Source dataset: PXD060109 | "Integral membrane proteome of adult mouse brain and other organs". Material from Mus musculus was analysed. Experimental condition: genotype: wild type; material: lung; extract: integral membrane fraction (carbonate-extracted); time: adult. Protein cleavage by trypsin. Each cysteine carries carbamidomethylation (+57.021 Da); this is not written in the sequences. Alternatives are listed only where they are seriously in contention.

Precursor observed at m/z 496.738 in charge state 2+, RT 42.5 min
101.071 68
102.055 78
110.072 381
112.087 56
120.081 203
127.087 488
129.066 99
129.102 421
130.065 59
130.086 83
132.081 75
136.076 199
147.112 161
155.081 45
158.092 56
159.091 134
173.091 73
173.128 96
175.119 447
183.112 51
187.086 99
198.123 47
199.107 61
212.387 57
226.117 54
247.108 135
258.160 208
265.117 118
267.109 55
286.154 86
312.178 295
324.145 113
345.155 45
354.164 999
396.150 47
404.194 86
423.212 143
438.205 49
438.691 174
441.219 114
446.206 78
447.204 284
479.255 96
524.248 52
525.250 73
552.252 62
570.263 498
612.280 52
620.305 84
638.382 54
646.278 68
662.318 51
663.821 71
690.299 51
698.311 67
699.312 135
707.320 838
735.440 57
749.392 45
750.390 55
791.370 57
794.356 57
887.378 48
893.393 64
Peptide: VWHEEHR
Probability: 99%
Alternative assignments: none found
Formula: C44H61N15O12
Theoretical neutral mass: 991.4624 Da
Bonds covered: 6 of 6
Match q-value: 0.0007
From protein: Moesin (Msn, P26041)
Position in protein: 174-180
Species: Mus musculus
Cleavage: one end was not made by the enzyme
Order not fixed by the main ion series: none
Peak identities:
- immonium E, 102.055
- immonium H, 110.072
- immonium R-NH3, 112.087
- y(1)-NH3, 158.092
- immonium W, 159.091
- y(1), 175.119
- a(2), 258.160
- internal HE, 267.109
- b(2), 286.154
- y(2), 312.178
- internal WH, 324.145
- y(5)-H2O 2+, 345.155
- y(5) 2+, 354.164
- internal HEE, 396.150
- b(3), 423.212
- y(6)-NH3 2+, 438.691
- y(3), 441.219
- y(6) 2+, 447.204
- b(4), 552.252
- y(4), 570.263
- y(5)-NH3, 690.299
- y(5), 707.320
- y(6), 893.393